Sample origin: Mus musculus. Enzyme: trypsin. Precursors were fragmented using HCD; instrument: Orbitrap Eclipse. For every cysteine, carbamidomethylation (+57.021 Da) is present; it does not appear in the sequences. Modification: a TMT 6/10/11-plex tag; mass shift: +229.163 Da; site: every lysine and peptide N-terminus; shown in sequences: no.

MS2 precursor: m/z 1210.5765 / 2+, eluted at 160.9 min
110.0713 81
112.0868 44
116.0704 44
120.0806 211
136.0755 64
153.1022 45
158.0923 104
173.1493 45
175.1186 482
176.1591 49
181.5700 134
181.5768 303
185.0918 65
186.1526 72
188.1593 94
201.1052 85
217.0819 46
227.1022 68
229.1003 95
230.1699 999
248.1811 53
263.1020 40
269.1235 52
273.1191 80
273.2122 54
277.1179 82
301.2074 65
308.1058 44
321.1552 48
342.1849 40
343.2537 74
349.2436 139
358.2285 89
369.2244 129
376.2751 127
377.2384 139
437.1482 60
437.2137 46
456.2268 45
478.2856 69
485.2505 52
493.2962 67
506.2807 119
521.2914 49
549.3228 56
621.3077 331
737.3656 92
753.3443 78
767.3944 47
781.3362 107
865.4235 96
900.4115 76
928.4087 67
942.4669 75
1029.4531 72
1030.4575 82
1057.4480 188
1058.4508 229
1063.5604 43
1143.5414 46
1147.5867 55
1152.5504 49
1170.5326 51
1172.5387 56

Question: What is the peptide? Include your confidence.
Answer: FEDCFEIVSPMINATFDR
Probability: 0.99

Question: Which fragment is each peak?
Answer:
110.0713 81 unknown
112.0868 44 imm R-NH3
116.0704 44 unknown
120.0806 211 imm F
136.0755 64 unknown
153.1022 45 unknown
158.0923 104 y1-NH3+
173.1493 45 unknown
175.1186 482 y1+
176.1591 49 unknown
181.5700 134 unknown
181.5768 303 unknown
185.0918 65 unknown
186.1526 72 unknown
188.1593 94 unknown
201.1052 85 unknown
217.0819 46 unknown
227.1022 68 unknown
229.1003 95 unknown
230.1699 999 cleaved tag
248.1811 53 unknown
263.1020 40 unknown
269.1235 52 unknown
273.1191 80 y2-NH3+
273.2122 54 unknown
277.1179 82 unknown
301.2074 65 unknown
308.1058 44 unknown
321.1552 48 unknown
342.1849 40 internal PMI
343.2537 74 unknown
349.2436 139 a1+
358.2285 89 unknown
369.2244 129 unknown
376.2751 127 unknown
377.2384 139 b1+
437.1482 60 internal CFE
437.2137 46 y3+
456.2268 45 internal PMIN
478.2856 69 a2+
485.2505 52 unknown
493.2962 67 unknown
506.2807 119 b2+
521.2914 49 unknown
549.3228 56 unknown
621.3077 331 b3+
737.3656 92 unknown
753.3443 78 a4+
767.3944 47 unknown
781.3362 107 b4+
865.4235 96 unknown
900.4115 76 a5+
928.4087 67 b5+
942.4669 75 unknown
1029.4531 72 a6+
1030.4575 82 a6+ isotope
1057.4480 188 b6+
1058.4508 229 b6+ isotope
1063.5604 43 unknown
1143.5414 46 unknown
1147.5867 55 unknown
1152.5504 49 unknown
1170.5326 51 b7+
1172.5387 56 unknown

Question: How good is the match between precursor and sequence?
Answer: By calculation the m/z is 1210.5768, which means an error of -0.3 ppm.

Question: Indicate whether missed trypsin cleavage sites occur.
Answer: It has none.

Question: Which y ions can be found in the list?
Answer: y1 and y3.

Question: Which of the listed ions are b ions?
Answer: b1, b2, b3, b4, b5, b6 and b7.